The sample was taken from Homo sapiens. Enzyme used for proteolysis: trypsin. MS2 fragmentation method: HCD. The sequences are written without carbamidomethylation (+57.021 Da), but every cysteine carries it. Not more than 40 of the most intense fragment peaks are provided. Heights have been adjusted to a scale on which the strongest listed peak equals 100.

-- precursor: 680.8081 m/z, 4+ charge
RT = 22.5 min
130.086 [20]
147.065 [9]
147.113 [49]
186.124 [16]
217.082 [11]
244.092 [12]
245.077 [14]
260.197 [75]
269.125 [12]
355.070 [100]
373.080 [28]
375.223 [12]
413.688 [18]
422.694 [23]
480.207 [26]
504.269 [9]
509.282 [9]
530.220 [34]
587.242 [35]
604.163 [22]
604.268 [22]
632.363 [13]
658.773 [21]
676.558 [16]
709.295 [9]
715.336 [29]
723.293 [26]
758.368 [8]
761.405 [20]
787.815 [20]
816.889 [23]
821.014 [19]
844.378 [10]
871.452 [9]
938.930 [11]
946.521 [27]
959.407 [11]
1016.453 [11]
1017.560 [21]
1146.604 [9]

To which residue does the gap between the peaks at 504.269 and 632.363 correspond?
The peaks are 128.094 apart, matching lysine (K) with residue mass 128.095.

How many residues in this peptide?
It contains 24 residues.

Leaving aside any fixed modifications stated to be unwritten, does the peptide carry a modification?
None to report.

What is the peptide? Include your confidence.
* EREDGKEDEGGNEEEAGKEKEDLK, 98%

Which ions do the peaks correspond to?
* 147.113 = y1
* 260.197 = y2
* 375.223 = y3
* 504.269 = y4
* 632.363 = y5
* 761.405 = y6
* 946.521 = y8
* 1017.560 = y9
* 509.282 = y9(2+)
* 1146.604 = y10
* 816.889 = y15(2+)
* 938.930 = y17(2+)
* 530.220 = b4
* 587.242 = b5
* 715.336 = b6
* 844.378 = b7
* 422.694 = b7(2+)
* 959.407 = b8
* 480.207 = b8(2+)
* 658.773 = b12(2+)
* 723.293 = b13(2+)
* 787.815 = b14(2+)
* 821.014 = b22(3+)
* 130.086 = y1-NH3
* 269.125 = b2-NH3
* 413.688 = b7-H2O(2+)
* 676.558 = prec-NH3(4+)
* 186.124 = GK internal
* 217.082 = ED-CO internal
* 244.092 = NE internal
* 245.077 = ED internal